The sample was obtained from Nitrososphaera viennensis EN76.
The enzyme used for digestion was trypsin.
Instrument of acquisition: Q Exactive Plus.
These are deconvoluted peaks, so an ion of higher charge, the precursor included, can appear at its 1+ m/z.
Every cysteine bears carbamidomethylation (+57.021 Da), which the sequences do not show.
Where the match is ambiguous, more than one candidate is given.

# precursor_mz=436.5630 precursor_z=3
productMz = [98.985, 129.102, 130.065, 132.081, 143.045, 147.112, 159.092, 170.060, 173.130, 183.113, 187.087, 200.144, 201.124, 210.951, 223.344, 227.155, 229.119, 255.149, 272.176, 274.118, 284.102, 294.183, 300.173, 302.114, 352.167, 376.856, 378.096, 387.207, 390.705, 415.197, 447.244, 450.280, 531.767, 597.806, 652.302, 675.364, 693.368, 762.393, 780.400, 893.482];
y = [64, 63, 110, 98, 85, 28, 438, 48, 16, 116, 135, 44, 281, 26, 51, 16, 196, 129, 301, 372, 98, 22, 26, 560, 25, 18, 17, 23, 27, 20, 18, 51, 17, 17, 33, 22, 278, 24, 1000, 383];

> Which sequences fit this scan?
IDWLSGADRFK (confidence 99%)

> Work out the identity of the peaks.
y1-H2O = 129.102, y1 = 147.112, imm. W = 159.092, a2 = 201.124, b2 = 229.119, internal-WL-CO = 272.176, internal-DW-CO = 274.118, y2 = 294.183, internal-WL = 300.173, internal-DW = 302.114, a3 = 387.207, y7^2 = 390.705, b3 = 415.197, y8^2 = 447.244, y3 = 450.280, y9-NH3^2 = 531.767, y10^2 = 597.806, y6-H2O = 675.364, y6 = 693.368, y7-H2O = 762.393, y7 = 780.400, y8 = 893.482